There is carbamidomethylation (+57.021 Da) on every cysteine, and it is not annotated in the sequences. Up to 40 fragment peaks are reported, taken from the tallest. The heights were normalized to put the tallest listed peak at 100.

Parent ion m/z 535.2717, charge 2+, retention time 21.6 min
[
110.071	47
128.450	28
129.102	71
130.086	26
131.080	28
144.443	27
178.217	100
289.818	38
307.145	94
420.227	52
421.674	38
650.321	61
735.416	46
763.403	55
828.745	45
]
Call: RPVCHLCK
Confidence in the match: 90%
Alternative assignments: none in contention
Elemental formula: C44H76N16O11S2
Intensity explained: 54%
Bond coverage: 2 of 7
Order not fixed by the main ion series: R1-H5, C7-K8
What each peak is:
y2 307.145
y3 420.227
b5 650.321
b6 763.403
y1-H2O 129.102
y1-NH3 130.086
immonium H 110.071

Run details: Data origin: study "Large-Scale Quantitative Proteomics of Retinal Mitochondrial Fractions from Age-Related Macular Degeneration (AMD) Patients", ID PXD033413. Taxonomy: Homo sapiens. Sample conditions: material: retinal pigment epithelium, organelle-enriched fraction; clinical group: no AMD (Minnesota Grading System stage 1). The proteins were cleaved with trypsin. Spectra from Orbitrap Fusion Lumos.